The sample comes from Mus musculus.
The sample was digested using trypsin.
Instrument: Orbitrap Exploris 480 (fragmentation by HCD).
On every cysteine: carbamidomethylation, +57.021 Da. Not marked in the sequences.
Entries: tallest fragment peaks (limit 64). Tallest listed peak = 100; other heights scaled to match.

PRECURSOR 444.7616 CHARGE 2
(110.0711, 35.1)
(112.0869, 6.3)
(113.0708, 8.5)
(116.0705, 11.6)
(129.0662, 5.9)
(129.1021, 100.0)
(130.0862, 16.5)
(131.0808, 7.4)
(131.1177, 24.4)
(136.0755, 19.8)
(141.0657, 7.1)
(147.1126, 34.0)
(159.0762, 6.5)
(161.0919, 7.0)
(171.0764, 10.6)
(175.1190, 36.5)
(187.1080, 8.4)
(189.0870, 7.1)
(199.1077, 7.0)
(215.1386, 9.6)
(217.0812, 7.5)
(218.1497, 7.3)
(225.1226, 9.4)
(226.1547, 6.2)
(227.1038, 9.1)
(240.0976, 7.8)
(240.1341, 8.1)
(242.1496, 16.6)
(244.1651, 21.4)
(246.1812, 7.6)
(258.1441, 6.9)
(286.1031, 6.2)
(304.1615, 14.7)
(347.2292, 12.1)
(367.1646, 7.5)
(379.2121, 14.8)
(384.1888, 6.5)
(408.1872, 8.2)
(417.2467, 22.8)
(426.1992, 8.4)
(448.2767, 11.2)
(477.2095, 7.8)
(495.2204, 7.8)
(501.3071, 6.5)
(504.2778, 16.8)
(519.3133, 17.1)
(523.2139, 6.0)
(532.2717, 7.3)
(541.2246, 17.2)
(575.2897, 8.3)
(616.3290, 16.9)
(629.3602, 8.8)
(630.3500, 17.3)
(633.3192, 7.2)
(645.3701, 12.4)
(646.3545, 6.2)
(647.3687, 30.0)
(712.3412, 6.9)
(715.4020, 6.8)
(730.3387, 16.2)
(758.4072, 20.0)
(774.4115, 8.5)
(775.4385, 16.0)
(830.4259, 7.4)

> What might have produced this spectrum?
IQQATTVK
Probability correct: 0.99
Competing matches: nothing close

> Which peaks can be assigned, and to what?
  147.1126 y1
  246.1812 y2
  347.2292 y3
  448.2767 y4
  519.3133 y5
  647.3687 y6
  242.1496 b2
  129.1021 y1-H2O
  130.0862 y1-NH3
  501.3071 y5-H2O
  629.3602 y6-H2O
  630.3500 y6-NH3
  758.4072 y7-NH3
  379.2121 y7-H2O²⁺
  225.1226 b2-NH3

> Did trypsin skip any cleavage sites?
The peptide contains none.

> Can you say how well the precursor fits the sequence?
Expected m/z 444.7611; deviation +1.1 ppm.

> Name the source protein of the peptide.
Large ribosomal subunit protein uL6 (Rpl9, P51410), residues 161 to 168; number of other genes with the same peptide: 1.

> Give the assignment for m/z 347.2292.
Ion y3 is the peak at m/z 347.2292: the last 3 residues (TVK), charge 1+.